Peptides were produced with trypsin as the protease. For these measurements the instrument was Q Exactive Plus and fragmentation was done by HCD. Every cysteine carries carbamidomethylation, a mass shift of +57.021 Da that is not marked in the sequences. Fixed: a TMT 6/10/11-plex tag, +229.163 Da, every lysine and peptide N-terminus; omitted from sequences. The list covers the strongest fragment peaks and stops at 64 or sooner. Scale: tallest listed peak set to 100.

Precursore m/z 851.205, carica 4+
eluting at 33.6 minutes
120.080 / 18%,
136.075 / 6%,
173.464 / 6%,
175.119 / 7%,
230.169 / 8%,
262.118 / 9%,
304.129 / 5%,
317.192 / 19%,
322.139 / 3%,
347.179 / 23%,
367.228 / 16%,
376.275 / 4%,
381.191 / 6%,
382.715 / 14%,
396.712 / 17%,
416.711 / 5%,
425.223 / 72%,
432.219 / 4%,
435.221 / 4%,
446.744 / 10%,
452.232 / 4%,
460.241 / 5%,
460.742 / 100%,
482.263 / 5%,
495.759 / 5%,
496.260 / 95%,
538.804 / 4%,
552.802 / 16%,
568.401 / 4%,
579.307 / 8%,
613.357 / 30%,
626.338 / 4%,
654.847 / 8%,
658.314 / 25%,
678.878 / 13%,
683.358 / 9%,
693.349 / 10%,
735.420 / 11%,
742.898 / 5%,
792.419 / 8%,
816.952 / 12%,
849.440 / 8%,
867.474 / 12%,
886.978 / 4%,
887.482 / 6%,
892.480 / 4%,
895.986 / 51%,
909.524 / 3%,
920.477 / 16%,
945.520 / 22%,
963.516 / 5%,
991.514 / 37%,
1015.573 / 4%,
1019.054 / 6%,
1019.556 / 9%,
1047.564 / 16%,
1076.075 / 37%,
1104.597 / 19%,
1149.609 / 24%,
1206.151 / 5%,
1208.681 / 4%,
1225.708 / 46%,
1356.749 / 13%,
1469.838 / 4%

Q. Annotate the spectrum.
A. imm F = 120.080, imm Y = 136.075, y1 = 175.119, cleaved tag = 230.169, FGG internal = 262.118, GTY-H2O internal = 304.129, y3 = 317.192, GTY internal = 322.139, b4^2 = 347.179, b1 = 367.228, b5^2 = 396.712, b6-NH3^2 = 416.711, b6^2 = 425.223, y4 = 432.219, GTYL internal = 435.221, b7-NH3^2 = 452.232, b7^2 = 460.742, b8^2 = 496.260, b9^2 = 552.802, PLK internal = 568.401, b3 = 579.307, y9^2 = 613.357, b10^2 = 626.338, b11^2 = 654.847, y6 = 658.314, y10^2 = 678.878, b12^2 = 683.358, b4 = 693.349, y11^2 = 735.420, b5 = 792.419, y12^2 = 816.952, b6 = 849.440, y13^2 = 867.474, y14-H2O^2 = 886.978, y14-H2O^2 M+1 = 887.482, a7 = 892.480, y14^2 = 895.986, PLKPED internal = 909.524, b7 = 920.477, y15^2 = 945.520, a8 = 963.516, b8 = 991.514, y7 = 1015.573, y16^2 = 1019.054, y16^2 M+1 = 1019.556, y17^2 = 1047.564, y18^2 = 1076.075, b9 = 1104.597, y19^2 = 1149.609, y20^2 = 1206.151, y9-NH3 = 1208.681, y9 = 1225.708, y10 = 1356.749, y11 = 1469.838

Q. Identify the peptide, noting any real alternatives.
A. HPDNVGAALFGGFVGTYLMPLKPEDAAR, 0.99

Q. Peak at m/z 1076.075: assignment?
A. What appears at m/z 1076.075 is y18^2, namely the last 18 residues (GGFVGTYLMPLKPEDAAR), charge 2+.